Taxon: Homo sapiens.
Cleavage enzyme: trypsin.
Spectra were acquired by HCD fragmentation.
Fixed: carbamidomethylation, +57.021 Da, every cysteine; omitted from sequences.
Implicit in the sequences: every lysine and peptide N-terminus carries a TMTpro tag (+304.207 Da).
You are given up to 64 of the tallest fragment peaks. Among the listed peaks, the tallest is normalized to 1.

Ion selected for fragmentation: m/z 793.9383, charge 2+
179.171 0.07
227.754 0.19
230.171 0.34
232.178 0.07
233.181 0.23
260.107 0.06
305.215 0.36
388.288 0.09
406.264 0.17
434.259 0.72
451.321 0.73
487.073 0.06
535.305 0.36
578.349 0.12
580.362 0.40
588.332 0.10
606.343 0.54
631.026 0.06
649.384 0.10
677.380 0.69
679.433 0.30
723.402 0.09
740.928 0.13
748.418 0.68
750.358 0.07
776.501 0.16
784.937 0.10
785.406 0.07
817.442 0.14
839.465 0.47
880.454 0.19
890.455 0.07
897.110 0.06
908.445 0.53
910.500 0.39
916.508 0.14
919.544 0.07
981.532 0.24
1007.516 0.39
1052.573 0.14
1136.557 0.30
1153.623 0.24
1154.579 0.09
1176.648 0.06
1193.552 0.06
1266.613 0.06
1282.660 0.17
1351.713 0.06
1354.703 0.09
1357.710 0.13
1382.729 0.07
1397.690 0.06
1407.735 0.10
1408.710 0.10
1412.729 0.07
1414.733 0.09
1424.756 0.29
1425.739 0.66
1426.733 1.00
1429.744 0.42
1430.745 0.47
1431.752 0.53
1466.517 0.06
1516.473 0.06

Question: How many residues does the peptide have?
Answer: Residues: 9.

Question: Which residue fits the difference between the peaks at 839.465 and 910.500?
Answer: The spacing comes out at 71.035. That corresponds to alanine (A), residue mass 71.037.

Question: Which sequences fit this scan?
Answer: ETAAACVEK (very high, 99%)

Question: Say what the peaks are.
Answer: 260.11 [internal-CV] | 305.22 [tag ion] | 406.26 [a1] | 434.26 [b1] | 451.32 [y1] | 535.31 [b2] | 578.35 [a3] | 580.36 [y2] | 588.33 [b3-18] | 606.34 [b3] | 649.38 [a4] | 677.38 [b4] | 679.43 [y3] | 748.42 [b5] | 784.94 [prec-18^2] | 839.47 [y4] | 880.45 [a6] | 908.45 [b6] | 910.50 [y5] | 981.53 [y6] | 1007.52 [b7] | 1052.57 [y7] | 1136.56 [b8] | 1153.62 [y8]

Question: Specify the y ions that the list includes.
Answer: y1, y2, y3, y4, y5, y6, y7 and y8.

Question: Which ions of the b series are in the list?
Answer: b1, b2, b3, b4, b5, b6, b7 and b8.

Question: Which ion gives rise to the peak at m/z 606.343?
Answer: At m/z 606.343 the ion is b3, which denotes the first 3 residues (ETA), charge 1+.

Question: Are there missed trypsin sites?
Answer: It has none.